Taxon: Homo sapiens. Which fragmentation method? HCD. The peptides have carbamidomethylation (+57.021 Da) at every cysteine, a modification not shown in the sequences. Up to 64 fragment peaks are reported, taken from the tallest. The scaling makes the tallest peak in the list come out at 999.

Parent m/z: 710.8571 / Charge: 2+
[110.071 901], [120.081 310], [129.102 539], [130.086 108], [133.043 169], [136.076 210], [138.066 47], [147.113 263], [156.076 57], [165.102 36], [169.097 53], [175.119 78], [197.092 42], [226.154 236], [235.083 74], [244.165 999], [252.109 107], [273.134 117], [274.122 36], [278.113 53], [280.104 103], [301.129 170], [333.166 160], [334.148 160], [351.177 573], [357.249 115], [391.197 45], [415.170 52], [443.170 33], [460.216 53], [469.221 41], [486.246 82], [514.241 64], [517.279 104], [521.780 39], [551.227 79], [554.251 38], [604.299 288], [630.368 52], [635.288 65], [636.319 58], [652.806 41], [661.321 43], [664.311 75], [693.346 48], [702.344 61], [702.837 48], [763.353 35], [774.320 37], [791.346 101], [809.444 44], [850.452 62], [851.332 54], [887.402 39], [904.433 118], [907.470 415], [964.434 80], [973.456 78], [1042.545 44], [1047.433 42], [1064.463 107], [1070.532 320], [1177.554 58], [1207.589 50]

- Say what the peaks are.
  244.165 -> y2, 110.071 -> imm. H, 351.177 -> b3, 129.102 -> y1-H2O, 907.470 -> y8, 1070.532 -> y9, 604.299 -> y10 2+, 147.113 -> y1, 226.154 -> y2-H2O, 136.076 -> imm. Y, 301.129 -> int. HY, 133.043 -> imm. C(cam), 334.148 -> b3-NH3, 333.166 -> b3-H2O, 904.433 -> b8, 273.134 -> int. HY-CO, 357.249 -> y3, 130.086 -> y1-NH3, 252.109 -> int. NH, 1064.463 -> b9, 517.279 -> y4, 791.346 -> b7, 486.246 -> a4, 514.241 -> b4, 850.452 -> y7, 702.344 -> precursor-NH3 2+, 1177.554 -> b10, 278.113 -> int. YGG, 415.170 -> int. NHY, 630.368 -> y5, 1207.589 -> y10, 391.197 -> int. GGYL, 661.321 -> y11 2+, 1047.433 -> b9-NH3, 197.092 -> b2-NH3, 652.806 -> y11-NH3 2+, 887.402 -> b8-NH3, 774.320 -> b7-NH3, 274.122 -> int. LC, 763.353 -> a7

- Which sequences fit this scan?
  * VNHYGGYLCLPK 99%

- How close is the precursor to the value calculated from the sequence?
  The calculated m/z equals 710.8557; accordingly, the error equals +1.9 ppm.

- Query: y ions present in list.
  y1, y2, y3, y4, y5, y7, y8, y9, y10 and y11.